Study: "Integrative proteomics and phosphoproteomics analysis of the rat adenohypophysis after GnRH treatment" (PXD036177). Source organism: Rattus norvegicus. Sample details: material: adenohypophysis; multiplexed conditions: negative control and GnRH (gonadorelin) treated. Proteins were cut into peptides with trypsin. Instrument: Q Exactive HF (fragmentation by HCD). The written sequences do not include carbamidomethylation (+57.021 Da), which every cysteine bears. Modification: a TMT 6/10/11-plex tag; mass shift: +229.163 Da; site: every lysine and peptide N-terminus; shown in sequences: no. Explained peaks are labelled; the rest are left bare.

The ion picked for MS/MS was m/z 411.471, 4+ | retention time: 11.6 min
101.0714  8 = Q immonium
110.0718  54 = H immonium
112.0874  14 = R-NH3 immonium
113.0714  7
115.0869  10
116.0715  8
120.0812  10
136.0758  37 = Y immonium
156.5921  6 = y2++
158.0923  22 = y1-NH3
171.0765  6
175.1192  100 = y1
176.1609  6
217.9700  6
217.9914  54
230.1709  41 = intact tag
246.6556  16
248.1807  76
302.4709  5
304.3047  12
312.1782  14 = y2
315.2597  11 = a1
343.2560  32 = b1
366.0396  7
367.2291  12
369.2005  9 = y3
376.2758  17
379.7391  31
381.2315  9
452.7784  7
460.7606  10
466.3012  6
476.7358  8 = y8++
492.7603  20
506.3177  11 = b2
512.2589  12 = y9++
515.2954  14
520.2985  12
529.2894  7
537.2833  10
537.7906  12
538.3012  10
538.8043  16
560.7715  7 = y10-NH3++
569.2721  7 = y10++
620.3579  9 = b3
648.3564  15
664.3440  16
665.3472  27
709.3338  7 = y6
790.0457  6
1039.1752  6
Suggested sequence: IYNASRPQDGHR
Confidence: 0.99
Not ruled out: nothing close
PTMs: only the fixed ones; Formula: C67[13C]4H112N23[15N]O21; Bond coverage: 8 of 11; Organism: Rattus norvegicus; Stretches of unproven order: S5-R6, P7-D9